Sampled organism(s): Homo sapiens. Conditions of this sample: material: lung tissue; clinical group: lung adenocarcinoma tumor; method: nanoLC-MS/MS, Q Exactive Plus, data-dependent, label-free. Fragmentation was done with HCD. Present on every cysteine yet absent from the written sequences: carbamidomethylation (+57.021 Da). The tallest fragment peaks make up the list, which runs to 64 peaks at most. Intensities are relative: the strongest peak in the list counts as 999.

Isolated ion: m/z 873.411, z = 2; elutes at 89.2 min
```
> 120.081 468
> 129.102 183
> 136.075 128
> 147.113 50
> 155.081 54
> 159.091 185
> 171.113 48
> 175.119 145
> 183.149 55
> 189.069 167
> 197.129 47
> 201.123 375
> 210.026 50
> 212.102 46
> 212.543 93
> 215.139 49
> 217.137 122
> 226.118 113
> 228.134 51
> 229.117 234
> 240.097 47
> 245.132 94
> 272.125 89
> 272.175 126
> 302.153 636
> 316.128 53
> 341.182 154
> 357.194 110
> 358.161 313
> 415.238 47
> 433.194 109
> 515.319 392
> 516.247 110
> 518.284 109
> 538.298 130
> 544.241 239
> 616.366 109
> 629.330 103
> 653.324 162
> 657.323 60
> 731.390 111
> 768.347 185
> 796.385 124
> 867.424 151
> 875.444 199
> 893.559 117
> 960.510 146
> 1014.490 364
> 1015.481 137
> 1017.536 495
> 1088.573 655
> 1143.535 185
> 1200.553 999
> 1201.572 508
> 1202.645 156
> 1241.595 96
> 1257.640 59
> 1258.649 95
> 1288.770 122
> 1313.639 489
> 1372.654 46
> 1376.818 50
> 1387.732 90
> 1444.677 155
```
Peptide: MGLMLGEFVDDYTVR, probability 99%
Modifications: none | Source protein: 26S proteasome non-ATPase regulatory subunit 14 (PSMD14, O00487) | Observed mass: 1744.807 Da | Residues whose order the peaks leave open: M1-G2, Y12-V14
Peak annotations:
```
> 120.081 468 <immonium F>
> 129.102 183 <n/a>
> 136.075 128 <immonium Y>
> 147.113 50 <n/a>
> 155.081 54 <n/a>
> 159.091 185 <n/a>
> 171.113 48 <n/a>
> 175.119 145 <y1>
> 183.149 55 <n/a>
> 189.069 167 <b2>
> 197.129 47 <n/a>
> 201.123 375 <n/a>
> 210.026 50 <n/a>
> 212.102 46 <n/a>
> 212.543 93 <n/a>
> 215.139 49 <n/a>
> 217.137 122 <n/a>
> 226.118 113 <n/a>
> 228.134 51 <n/a>
> 229.117 234 <n/a>
> 240.097 47 <n/a>
> 245.132 94 <n/a>
> 272.125 89 <n/a>
> 272.175 126 <n/a>
> 302.153 636 <b3>
> 316.128 53 <n/a>
> 341.182 154 <n/a>
> 357.194 110 <n/a>
> 358.161 313 <n/a>
> 415.238 47 <GLML internal>
> 433.194 109 <b4>
> 515.319 392 <n/a>
> 516.247 110 <n/a>
> 518.284 109 <n/a>
> 538.298 130 <y4>
> 544.241 239 <n/a>
> 616.366 109 <n/a>
> 629.330 103 <n/a>
> 653.324 162 <y5>
> 657.323 60 <y11^2>
> 731.390 111 <n/a>
> 768.347 185 <y6>
> 796.385 124 <n/a>
> 867.424 151 <y7>
> 875.444 199 <n/a>
> 893.559 117 <n/a>
> 960.510 146 <n/a>
> 1014.490 364 <y8>
> 1015.481 137 <n/a>
> 1017.536 495 <n/a>
> 1088.573 655 <n/a>
> 1143.535 185 <y9>
> 1200.553 999 <y10>
> 1201.572 508 <n/a>
> 1202.645 156 <n/a>
> 1241.595 96 <n/a>
> 1257.640 59 <n/a>
> 1258.649 95 <n/a>
> 1288.770 122 <n/a>
> 1313.639 489 <y11>
> 1372.654 46 <n/a>
> 1376.818 50 <n/a>
> 1387.732 90 <n/a>
> 1444.677 155 <y12>
```